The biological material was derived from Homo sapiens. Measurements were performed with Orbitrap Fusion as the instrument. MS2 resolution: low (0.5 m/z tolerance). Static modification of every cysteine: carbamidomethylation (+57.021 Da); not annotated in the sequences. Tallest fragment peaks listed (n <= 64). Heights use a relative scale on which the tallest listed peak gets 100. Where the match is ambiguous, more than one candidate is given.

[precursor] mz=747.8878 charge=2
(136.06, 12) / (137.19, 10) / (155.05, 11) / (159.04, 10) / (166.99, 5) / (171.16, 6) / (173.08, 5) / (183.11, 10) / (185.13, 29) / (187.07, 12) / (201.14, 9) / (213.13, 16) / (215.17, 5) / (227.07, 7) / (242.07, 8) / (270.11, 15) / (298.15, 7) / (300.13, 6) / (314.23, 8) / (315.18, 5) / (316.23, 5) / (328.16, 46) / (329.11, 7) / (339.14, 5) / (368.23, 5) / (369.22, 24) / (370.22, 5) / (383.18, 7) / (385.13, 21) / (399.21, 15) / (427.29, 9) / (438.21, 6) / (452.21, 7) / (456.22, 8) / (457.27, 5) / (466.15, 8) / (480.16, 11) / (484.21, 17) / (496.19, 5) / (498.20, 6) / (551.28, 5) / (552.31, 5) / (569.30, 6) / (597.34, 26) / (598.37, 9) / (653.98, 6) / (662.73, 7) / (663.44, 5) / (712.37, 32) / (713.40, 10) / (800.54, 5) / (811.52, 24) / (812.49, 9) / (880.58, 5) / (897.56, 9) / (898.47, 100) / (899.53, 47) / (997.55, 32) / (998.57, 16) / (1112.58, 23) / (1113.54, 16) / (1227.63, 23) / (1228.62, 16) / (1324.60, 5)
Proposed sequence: LGPDDVSVDIDAIR[Label:13C(6)15N(4)]
Est. probability: 99%
Modifications: a heavy SILAC label on R14
Theoretical neutral mass: 1493.7601 Da
Cleavages seen: 11 of 13
Species: Homo sapiens
Residues the ladder does not order: L1-G2, D9-I10
Ion assignments:
171.16 → b2
185.13 → y1
298.15 → y2
369.22 → y3
370.22 → y3 iso1
383.18 → b4
480.16 → b5-H2O
484.21 → y4
498.20 → b5
569.30 → a6
597.34 → y5 or b6
653.98 → y12-H2O 2+
712.37 → y6
713.40 → y6 iso1
811.52 → y7
812.49 → y7 iso1
898.47 → y8
899.53 → y8 iso1
997.55 → y9
998.57 → y9 iso1
1112.58 → y10
1113.54 → y10 iso1
1227.63 → y11
1228.62 → y11 iso1
1324.60 → y12